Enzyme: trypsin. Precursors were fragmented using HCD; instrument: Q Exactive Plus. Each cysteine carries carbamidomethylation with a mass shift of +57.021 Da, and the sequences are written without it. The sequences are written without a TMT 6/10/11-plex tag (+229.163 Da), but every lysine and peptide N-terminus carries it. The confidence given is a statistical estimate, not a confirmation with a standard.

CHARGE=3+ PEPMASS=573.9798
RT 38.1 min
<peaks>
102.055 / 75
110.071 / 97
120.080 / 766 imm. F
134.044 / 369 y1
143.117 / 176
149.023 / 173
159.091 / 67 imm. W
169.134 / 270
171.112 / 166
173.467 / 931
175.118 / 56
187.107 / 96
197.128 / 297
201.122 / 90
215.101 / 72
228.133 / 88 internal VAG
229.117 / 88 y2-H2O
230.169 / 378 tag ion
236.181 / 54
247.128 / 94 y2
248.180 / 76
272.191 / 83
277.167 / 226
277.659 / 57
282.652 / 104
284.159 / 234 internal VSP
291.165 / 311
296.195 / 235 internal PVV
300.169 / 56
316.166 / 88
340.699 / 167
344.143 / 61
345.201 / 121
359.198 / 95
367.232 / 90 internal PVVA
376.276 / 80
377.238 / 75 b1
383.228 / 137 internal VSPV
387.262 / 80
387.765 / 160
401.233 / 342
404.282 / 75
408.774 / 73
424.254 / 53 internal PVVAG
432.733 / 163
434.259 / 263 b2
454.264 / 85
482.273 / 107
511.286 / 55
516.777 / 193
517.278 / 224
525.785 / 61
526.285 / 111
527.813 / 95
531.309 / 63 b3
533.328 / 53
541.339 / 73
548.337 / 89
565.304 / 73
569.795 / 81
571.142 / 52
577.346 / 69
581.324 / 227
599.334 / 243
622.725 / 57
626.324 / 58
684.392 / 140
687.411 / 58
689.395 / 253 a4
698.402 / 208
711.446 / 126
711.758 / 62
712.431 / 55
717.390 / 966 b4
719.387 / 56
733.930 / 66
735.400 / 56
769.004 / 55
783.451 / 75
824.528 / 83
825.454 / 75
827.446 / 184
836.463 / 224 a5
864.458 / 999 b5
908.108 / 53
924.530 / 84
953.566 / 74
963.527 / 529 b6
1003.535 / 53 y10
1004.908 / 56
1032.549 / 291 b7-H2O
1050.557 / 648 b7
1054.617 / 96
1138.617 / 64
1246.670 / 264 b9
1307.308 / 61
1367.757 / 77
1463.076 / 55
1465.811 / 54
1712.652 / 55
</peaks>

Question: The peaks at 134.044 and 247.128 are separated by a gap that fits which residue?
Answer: The gap equals 113.084 and corresponds to leucine or isoleucine (L/I), which has a residue mass of 113.084.

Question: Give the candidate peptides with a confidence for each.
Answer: FGPWFVSPVVAGLD - almost certain